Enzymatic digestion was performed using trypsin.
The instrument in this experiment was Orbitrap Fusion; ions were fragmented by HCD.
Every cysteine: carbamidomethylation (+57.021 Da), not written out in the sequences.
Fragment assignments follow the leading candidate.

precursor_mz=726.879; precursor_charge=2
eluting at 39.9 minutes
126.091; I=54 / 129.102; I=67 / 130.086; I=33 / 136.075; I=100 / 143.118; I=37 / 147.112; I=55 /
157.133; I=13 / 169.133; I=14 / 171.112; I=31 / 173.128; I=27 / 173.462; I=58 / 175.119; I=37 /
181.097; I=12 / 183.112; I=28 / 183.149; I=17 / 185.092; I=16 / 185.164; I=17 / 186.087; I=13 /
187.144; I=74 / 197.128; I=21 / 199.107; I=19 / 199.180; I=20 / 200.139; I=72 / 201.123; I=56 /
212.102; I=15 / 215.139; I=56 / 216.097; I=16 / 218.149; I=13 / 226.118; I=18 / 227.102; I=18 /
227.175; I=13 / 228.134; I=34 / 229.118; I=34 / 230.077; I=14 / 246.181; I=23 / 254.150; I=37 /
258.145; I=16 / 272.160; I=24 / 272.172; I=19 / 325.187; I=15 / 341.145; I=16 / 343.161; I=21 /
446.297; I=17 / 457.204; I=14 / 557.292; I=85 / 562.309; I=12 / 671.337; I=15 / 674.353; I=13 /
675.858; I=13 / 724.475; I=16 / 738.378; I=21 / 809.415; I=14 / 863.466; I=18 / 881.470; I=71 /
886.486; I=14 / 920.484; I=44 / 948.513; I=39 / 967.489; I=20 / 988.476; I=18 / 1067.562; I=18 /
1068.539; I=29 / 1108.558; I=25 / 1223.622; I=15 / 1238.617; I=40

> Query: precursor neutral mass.
Applying (m/z − 1.00728) × 2 yields 1451.743 Da.

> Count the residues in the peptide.
A total of 15 residues.

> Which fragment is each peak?
y1-H2O at 129.102, y1-NH3 at 130.086, y1 at 147.112, a2 at 187.144, b2-H2O at 197.128, b2 at 215.139, int. TGG at 216.097, y2 at 246.181, b3-H2O at 254.150, b3 at 272.160, y4 at 446.297, y8 at 863.466, y9 at 920.484, y10 at 1067.562, y13 at 1238.617

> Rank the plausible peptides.
1. ITGGGFGGCTVSIVK (confidence 99%)

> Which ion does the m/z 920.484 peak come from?
The peak at m/z 920.484 comes from y9, that is, the last 9 residues (GGCTVSIVK), charge 1+.